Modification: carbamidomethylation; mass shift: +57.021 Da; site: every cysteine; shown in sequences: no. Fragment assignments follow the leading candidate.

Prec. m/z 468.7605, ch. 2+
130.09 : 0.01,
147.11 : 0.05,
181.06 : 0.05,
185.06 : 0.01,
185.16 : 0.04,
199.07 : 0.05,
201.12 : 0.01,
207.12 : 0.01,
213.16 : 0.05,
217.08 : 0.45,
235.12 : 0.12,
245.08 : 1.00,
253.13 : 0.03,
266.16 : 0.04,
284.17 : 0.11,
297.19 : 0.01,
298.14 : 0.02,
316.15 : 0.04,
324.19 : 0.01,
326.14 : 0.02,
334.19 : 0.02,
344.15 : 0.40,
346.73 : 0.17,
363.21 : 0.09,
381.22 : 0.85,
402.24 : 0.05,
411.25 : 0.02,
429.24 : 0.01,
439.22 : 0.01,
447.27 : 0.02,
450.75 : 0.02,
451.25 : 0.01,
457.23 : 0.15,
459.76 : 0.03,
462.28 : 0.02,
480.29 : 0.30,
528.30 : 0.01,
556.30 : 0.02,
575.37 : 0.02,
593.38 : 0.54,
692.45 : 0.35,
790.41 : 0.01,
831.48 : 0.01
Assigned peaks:
147.11,y1 +K
284.17,y2 +H
381.22,y3 +P
480.29,y4 +V
593.38,y5 +L
297.19,y5(2+)
692.45,y6 +V
346.73,y6(2+)
411.25,y7(2+) +E
245.08,b2 +DE
344.15,b3 +V
457.23,b4 +L
556.30,b5 +V
790.41,b7 +PH
130.09,y1-17
266.16,y2-18
363.21,y3-18
462.28,y4-18
402.24,y7-18(2+)
326.14,b3-18
439.22,b4-18
217.08,a2
316.15,a3
429.24,a4
528.30,a5
459.76,parent-18(2+)
185.16,internal VL-28
207.12,internal PH-28
213.16,internal VL
235.12,internal PH
334.19,internal VPH
447.27,internal LVPH
Best candidate: DEVLVPHK (0.99)
Modifications: none
Calculated mass: 935.5076 Da
Neutral mass: 935.506 Da

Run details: Conditions of this sample: run type: standard. Dissociation method: HCD. No biological sample was used; the peptides were synthesised.